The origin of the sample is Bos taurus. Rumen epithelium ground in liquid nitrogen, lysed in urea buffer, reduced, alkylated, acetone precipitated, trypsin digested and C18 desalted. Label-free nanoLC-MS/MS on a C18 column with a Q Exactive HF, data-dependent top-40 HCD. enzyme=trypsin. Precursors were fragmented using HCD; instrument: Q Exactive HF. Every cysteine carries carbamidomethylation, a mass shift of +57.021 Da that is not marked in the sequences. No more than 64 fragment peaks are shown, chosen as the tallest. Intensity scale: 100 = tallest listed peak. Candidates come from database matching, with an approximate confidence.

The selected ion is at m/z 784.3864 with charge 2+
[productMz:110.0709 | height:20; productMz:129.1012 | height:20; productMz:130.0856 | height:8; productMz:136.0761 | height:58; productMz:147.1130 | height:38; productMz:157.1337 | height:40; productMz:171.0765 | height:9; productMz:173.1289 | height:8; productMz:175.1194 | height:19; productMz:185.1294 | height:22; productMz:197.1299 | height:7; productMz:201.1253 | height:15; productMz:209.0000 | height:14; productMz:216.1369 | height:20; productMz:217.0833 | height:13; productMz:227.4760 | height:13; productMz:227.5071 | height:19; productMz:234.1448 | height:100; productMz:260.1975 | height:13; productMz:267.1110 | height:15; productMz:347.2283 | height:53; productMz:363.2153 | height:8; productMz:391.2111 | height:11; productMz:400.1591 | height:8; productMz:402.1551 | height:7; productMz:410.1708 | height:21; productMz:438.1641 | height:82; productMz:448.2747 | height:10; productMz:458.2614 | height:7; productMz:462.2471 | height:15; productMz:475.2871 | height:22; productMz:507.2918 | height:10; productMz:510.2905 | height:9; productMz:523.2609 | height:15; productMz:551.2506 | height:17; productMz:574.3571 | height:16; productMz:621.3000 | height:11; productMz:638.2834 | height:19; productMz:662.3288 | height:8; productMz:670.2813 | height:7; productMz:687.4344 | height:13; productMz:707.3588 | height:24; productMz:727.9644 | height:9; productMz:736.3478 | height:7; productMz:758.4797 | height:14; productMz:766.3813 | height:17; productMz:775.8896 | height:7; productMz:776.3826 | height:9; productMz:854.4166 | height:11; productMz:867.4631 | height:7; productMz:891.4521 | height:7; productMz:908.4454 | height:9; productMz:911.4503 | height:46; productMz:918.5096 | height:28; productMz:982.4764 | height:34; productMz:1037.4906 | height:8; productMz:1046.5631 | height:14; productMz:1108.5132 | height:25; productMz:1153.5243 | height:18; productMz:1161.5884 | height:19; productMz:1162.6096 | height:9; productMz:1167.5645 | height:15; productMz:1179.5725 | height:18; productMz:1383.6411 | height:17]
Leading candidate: AITDGQAGFGSDTLSK (confidence 99%)
Monoisotopic mass: 1566.7526 Da
Error: +3.6 ppm
Share of listed intensity explained: 38%
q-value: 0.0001
Protein match: YTH domain-containing family protein (YTHDF3, A0A3Q1MIT1)
Fragment annotation: 129.1012 = y1-H2O+, 130.0856 = y1-NH3+, 147.1130 = y1+, 157.1337 = a2+, 185.1294 = b2+, 216.1369 = y2-H2O+, 234.1448 = y2+, 347.2283 = y3+, 448.2747 = y4+, 707.3588 = y7+, 854.4166 = y8+, 911.4503 = y9+, 982.4764 = y10+, 1167.5645 = y12+, 1383.6411 = y14+